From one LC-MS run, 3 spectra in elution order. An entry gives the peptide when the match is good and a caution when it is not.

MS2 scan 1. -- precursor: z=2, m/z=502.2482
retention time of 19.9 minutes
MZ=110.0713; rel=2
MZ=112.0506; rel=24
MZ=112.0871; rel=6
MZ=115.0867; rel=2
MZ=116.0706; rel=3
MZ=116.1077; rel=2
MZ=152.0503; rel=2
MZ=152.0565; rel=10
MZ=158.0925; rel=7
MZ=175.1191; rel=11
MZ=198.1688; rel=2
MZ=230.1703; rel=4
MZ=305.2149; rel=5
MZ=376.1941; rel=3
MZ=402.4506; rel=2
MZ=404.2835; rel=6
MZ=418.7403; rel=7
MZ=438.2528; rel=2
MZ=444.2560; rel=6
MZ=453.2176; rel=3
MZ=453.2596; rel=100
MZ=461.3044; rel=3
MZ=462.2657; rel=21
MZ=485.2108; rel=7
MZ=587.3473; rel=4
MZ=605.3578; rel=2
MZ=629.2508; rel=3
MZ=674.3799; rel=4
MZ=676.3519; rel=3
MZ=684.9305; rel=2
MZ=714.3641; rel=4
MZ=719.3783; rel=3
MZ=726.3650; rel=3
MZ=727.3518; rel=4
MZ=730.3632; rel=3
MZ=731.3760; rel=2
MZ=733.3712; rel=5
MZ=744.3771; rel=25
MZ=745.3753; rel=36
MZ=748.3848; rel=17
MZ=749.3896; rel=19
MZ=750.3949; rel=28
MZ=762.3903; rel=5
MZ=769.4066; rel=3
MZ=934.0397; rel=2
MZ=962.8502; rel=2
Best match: [TMTpro]-VGS[Phospho]GSGR
Estimated probability: 0.90
Competing matches: [TMTpro]-VGSGS[Phospho]GR (confidence 0.10)
Precursor error: -0.2 ppm | Bonds covered: 4 of 6 | Precursor neutral mass: 1002.482 Da
Peak identities under the best match:
MZ=110.0713; rel=2; id=none
MZ=112.0506; rel=24; id=none
MZ=112.0871; rel=6; id=Imm-R-17
MZ=115.0867; rel=2; id=none
MZ=116.0706; rel=3; id=none
MZ=116.1077; rel=2; id=none
MZ=152.0503; rel=2; id=none
MZ=152.0565; rel=10; id=none
MZ=158.0925; rel=7; id=y1-17
MZ=175.1191; rel=11; id=y1
MZ=198.1688; rel=2; id=none
MZ=230.1703; rel=4; id=none
MZ=305.2149; rel=5; id=intact tag
MZ=376.1941; rel=3; id=y4
MZ=402.4506; rel=2; id=none
MZ=404.2835; rel=6; id=b1
MZ=418.7403; rel=7; id=none
MZ=438.2528; rel=2; id=none
MZ=444.2560; rel=6; id=none
MZ=453.2176; rel=3; id=none
MZ=453.2596; rel=100; id=prec-98^2
MZ=461.3044; rel=3; id=b2
MZ=462.2657; rel=21; id=none
MZ=485.2108; rel=7; id=none
MZ=587.3473; rel=4; id=b4-98
MZ=605.3578; rel=2; id=none
MZ=629.2508; rel=3; id=none
MZ=674.3799; rel=4; id=b5-98
MZ=676.3519; rel=3; id=none
MZ=684.9305; rel=2; id=none
MZ=714.3641; rel=4; id=none
MZ=719.3783; rel=3; id=none
MZ=726.3650; rel=3; id=none
MZ=727.3518; rel=4; id=none
MZ=730.3632; rel=3; id=none
MZ=731.3760; rel=2; id=none
MZ=733.3712; rel=5; id=none
MZ=744.3771; rel=25; id=none
MZ=745.3753; rel=36; id=none
MZ=748.3848; rel=17; id=none
MZ=749.3896; rel=19; id=none
MZ=750.3949; rel=28; id=none
MZ=762.3903; rel=5; id=none
MZ=769.4066; rel=3; id=none
MZ=934.0397; rel=2; id=none
MZ=962.8502; rel=2; id=none

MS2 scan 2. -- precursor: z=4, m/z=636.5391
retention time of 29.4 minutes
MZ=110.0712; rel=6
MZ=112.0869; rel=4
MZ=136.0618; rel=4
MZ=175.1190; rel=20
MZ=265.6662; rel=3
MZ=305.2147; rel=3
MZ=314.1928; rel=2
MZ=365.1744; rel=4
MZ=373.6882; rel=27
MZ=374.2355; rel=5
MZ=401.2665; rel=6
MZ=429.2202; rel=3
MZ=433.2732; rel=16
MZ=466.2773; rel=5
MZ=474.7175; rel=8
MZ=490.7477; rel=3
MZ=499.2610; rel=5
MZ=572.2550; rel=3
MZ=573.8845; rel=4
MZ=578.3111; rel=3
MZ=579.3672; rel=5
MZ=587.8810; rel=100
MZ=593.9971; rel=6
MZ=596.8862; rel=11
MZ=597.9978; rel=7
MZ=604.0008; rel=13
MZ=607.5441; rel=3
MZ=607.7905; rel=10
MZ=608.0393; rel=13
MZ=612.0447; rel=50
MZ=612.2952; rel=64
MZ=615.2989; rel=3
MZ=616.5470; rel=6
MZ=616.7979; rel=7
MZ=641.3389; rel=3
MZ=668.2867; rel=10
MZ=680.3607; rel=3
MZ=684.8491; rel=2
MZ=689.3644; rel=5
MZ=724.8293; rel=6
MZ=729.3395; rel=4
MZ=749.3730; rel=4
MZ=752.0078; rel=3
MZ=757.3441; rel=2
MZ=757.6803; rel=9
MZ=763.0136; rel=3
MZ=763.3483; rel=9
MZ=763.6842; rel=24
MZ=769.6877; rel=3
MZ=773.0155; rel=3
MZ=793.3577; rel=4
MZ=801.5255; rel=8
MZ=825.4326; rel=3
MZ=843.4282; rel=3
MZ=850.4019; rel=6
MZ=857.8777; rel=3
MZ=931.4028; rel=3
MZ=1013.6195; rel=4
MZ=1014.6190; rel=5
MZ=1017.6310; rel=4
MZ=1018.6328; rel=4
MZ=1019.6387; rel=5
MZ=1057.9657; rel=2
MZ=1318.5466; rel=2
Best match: [TMTpro]-S[Phospho]NSREHLGGGSESDNWRDR
Estimated probability: 0.80
Competing matches: [TMTpro]-SNS[Phospho]REHLGGGSESDNWRDR (confidence 0.20)
Precursor neutral mass: 2542.127 Da
Peak identities under the best match:
MZ=110.0712; rel=6; id=Imm-H
MZ=112.0869; rel=4; id=Imm-R-17
MZ=136.0618; rel=4; id=none
MZ=175.1190; rel=20; id=y1
MZ=265.6662; rel=3; id=none
MZ=305.2147; rel=3; id=intact tag
MZ=314.1928; rel=2; id=none
MZ=365.1744; rel=4; id=y5-17^2
MZ=373.6882; rel=27; id=y5^2
MZ=374.2355; rel=5; id=none
MZ=401.2665; rel=6; id=none
MZ=429.2202; rel=3; id=y3-17
MZ=433.2732; rel=16; id=none
MZ=466.2773; rel=5; id=none
MZ=474.7175; rel=8; id=y7^2
MZ=490.7477; rel=3; id=none
MZ=499.2610; rel=5; id=b6-98^2
MZ=572.2550; rel=3; id=y15^3
MZ=573.8845; rel=4; id=none
MZ=578.3111; rel=3; id=none
MZ=579.3672; rel=5; id=none
MZ=587.8810; rel=100; id=none
MZ=593.9971; rel=6; id=none
MZ=596.8862; rel=11; id=none
MZ=597.9978; rel=7; id=none
MZ=604.0008; rel=13; id=none
MZ=607.5441; rel=3; id=none
MZ=607.7905; rel=10; id=none
MZ=608.0393; rel=13; id=none
MZ=612.0447; rel=50; id=prec-98^4
MZ=612.2952; rel=64; id=prec-98^4+i
MZ=615.2989; rel=3; id=y4-17
MZ=616.5470; rel=6; id=none
MZ=616.7979; rel=7; id=none
MZ=641.3389; rel=3; id=b10-98^2
MZ=668.2867; rel=10; id=y12^2
MZ=680.3607; rel=3; id=none
MZ=684.8491; rel=2; id=b11-98^2
MZ=689.3644; rel=5; id=none
MZ=724.8293; rel=6; id=y13^2
MZ=729.3395; rel=4; id=y5-17
MZ=749.3730; rel=4; id=b12-98^2
MZ=752.0078; rel=3; id=b17^3
MZ=757.3441; rel=2; id=none
MZ=757.6803; rel=9; id=none
MZ=763.0136; rel=3; id=none
MZ=763.3483; rel=9; id=none
MZ=763.6842; rel=24; id=none
MZ=769.6877; rel=3; id=none
MZ=773.0155; rel=3; id=none
MZ=793.3577; rel=4; id=y14^2
MZ=801.5255; rel=8; id=none
MZ=825.4326; rel=3; id=none
MZ=843.4282; rel=3; id=none
MZ=850.4019; rel=6; id=b14-98^2
MZ=857.8777; rel=3; id=y15^2
MZ=931.4028; rel=3; id=y7-17
MZ=1013.6195; rel=4; id=none
MZ=1014.6190; rel=5; id=none
MZ=1017.6310; rel=4; id=none
MZ=1018.6328; rel=4; id=none
MZ=1019.6387; rel=5; id=none
MZ=1057.9657; rel=2; id=none
MZ=1318.5466; rel=2; id=y12-17

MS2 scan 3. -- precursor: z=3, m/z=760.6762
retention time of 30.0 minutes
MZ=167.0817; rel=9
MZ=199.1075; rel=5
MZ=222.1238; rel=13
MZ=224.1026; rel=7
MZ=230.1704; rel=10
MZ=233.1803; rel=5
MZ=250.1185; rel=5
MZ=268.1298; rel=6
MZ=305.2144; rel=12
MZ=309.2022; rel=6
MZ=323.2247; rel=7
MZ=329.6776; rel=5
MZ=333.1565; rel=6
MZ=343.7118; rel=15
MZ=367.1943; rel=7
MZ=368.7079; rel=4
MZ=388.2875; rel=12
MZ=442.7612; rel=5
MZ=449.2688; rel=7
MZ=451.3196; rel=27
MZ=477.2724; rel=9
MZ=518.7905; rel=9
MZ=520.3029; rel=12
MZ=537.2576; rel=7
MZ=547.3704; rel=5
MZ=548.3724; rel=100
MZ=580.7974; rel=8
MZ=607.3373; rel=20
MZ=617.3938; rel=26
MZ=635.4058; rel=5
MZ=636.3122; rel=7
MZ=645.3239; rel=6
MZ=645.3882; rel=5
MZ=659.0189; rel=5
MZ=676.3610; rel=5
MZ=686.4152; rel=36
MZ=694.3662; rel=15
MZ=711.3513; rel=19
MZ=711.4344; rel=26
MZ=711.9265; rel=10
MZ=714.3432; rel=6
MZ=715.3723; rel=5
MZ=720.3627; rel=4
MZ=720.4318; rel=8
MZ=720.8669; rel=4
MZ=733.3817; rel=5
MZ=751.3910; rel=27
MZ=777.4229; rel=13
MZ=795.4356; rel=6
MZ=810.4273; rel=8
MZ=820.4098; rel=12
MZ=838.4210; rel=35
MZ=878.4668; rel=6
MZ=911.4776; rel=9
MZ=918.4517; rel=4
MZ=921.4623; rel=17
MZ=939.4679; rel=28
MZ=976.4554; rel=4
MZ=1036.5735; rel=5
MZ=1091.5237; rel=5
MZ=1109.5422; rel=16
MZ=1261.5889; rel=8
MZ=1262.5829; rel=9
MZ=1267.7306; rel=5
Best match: [TMTpro]-GSASSGSTTS[Phospho]PTC[Carbamidomethyl]S[Phospho]PK[TMTpro]
Estimated probability: 0.85
Competing matches: [TMTpro]-GSASSGSTT[Phospho]SPTC[Carbamidomethyl]S[Phospho]PK[TMTpro] (confidence 0.05)
Precursor error: +1.3 ppm | Bonds covered: 12 of 15 | Precursor neutral mass: 2279.007 Da
Peak identities under the best match:
MZ=167.0817; rel=9; id=none
MZ=199.1075; rel=5; id=int(PT)
MZ=222.1238; rel=13; id=none
MZ=224.1026; rel=7; id=none
MZ=230.1704; rel=10; id=none
MZ=233.1803; rel=5; id=none
MZ=250.1185; rel=5; id=none
MZ=268.1298; rel=6; id=none
MZ=305.2144; rel=12; id=intact tag
MZ=309.2022; rel=6; id=y3-98^2
MZ=323.2247; rel=7; id=none
MZ=329.6776; rel=5; id=none
MZ=333.1565; rel=6; id=none
MZ=343.7118; rel=15; id=none
MZ=367.1943; rel=7; id=none
MZ=368.7079; rel=4; id=none
MZ=388.2875; rel=12; id=none
MZ=442.7612; rel=5; id=none
MZ=449.2688; rel=7; id=b2
MZ=451.3196; rel=27; id=y1
MZ=477.2724; rel=9; id=none
MZ=518.7905; rel=9; id=none
MZ=520.3029; rel=12; id=b3
MZ=537.2576; rel=7; id=y6^2
MZ=547.3704; rel=5; id=none
MZ=548.3724; rel=100; id=y2
MZ=580.7974; rel=8; id=none
MZ=607.3373; rel=20; id=b4
MZ=617.3938; rel=26; id=y3-98
MZ=635.4058; rel=5; id=none
MZ=636.3122; rel=7; id=none
MZ=645.3239; rel=6; id=none
MZ=645.3882; rel=5; id=none
MZ=659.0189; rel=5; id=none
MZ=676.3610; rel=5; id=b5-18
MZ=686.4152; rel=36; id=none
MZ=694.3662; rel=15; id=b5
MZ=711.3513; rel=19; id=none
MZ=711.4344; rel=26; id=none
MZ=711.9265; rel=10; id=none
MZ=714.3432; rel=6; id=none
MZ=715.3723; rel=5; id=y3
MZ=720.3627; rel=4; id=none
MZ=720.4318; rel=8; id=none
MZ=720.8669; rel=4; id=none
MZ=733.3817; rel=5; id=b6-18
MZ=751.3910; rel=27; id=b6
MZ=777.4229; rel=13; id=y4-98
MZ=795.4356; rel=6; id=none
MZ=810.4273; rel=8; id=a7
MZ=820.4098; rel=12; id=b7-18
MZ=838.4210; rel=35; id=b7
MZ=878.4668; rel=6; id=y5-98
MZ=911.4776; rel=9; id=a8
MZ=918.4517; rel=4; id=none
MZ=921.4623; rel=17; id=b8-18
MZ=939.4679; rel=28; id=b8
MZ=976.4554; rel=4; id=y5
MZ=1036.5735; rel=5; id=none
MZ=1091.5237; rel=5; id=none
MZ=1109.5422; rel=16; id=b10-98
MZ=1261.5889; rel=8; id=none
MZ=1262.5829; rel=9; id=none
MZ=1267.7306; rel=5; id=none

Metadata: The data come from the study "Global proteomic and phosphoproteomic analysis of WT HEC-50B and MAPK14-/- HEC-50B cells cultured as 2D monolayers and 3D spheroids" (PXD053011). The sample was obtained from Homo sapiens. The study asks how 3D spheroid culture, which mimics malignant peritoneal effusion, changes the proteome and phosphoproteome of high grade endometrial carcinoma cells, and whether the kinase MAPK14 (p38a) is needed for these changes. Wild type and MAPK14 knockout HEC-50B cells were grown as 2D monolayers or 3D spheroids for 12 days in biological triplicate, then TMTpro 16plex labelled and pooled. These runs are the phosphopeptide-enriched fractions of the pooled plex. The sample: strain: HEC-50B; material: cells; time: 12 days culture; extract: phosphopeptides (Fe-NTA enrichment); mixed conditions: wild type and MAPK14 knockout, 2D monolayer and 3D spheroid; fraction: 2. The digesting enzyme was trypsin. Fragmentation was carried out by HCD, with Orbitrap Exploris 480 as the instrument.